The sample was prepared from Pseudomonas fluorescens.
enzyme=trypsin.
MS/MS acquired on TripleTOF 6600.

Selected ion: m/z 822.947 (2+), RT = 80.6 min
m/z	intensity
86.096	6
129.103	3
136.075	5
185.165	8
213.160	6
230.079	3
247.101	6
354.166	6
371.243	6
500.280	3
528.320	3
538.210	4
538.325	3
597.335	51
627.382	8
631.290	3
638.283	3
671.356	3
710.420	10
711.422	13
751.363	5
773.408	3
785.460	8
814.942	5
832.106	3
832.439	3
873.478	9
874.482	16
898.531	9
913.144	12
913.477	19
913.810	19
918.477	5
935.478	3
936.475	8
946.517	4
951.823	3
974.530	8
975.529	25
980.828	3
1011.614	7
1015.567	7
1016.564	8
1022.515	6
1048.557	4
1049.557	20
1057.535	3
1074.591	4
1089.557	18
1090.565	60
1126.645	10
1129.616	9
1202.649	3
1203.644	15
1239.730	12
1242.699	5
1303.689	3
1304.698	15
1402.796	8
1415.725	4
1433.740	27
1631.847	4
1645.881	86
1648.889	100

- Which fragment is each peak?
  597.34  y5
1089.56  y9
710.42  y6
873.48  y7
974.53  y8
185.17  a2
371.24  y3
86.10  immonium L/I
213.16  b2
136.08  immonium Y
1048.56  b9
671.36  b6
935.48  b8
500.28  y4
538.33  b5-18
1303.69  y11
1202.65  y10

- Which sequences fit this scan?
  1. LVETLDTYIPEPVR: near certain

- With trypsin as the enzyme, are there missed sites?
  Missed cleavages: none.

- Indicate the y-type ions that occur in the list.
  y3, y4, y5, y6, y7, y8, y9, y10 and y11.

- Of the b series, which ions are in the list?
  b2, b6, b8 and b9.

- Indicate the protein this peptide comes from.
  Elongation factor Tu (BK671_25020, A0A423L147), residues 177 to 190.